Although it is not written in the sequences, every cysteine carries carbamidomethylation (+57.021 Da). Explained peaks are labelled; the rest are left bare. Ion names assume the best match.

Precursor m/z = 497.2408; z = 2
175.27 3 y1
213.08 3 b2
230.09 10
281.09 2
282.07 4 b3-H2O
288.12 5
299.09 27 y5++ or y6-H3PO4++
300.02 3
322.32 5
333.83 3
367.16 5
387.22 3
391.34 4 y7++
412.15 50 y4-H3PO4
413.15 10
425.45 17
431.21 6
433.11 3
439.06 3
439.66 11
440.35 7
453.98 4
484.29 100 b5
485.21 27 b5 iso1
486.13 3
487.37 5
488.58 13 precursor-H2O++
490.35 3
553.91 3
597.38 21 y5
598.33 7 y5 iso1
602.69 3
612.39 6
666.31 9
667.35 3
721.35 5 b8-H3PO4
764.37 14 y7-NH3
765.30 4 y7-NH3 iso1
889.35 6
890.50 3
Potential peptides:
* LVSPSPT[Phospho]GR [0.55]
* LVS[Phospho]PSPTGR [0.15]
* LVSPS[Phospho]PTGR [0.05]
* other [0.25]
The doubt is over which residue is modified.
Measured neutral mass: 992.467 Da

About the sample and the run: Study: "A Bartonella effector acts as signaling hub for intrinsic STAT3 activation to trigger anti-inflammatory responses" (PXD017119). Organism(s): Mus musculus. Run on LTQ Orbitrap Elite. The fragment scans are low resolution (about ±0.5 m/z).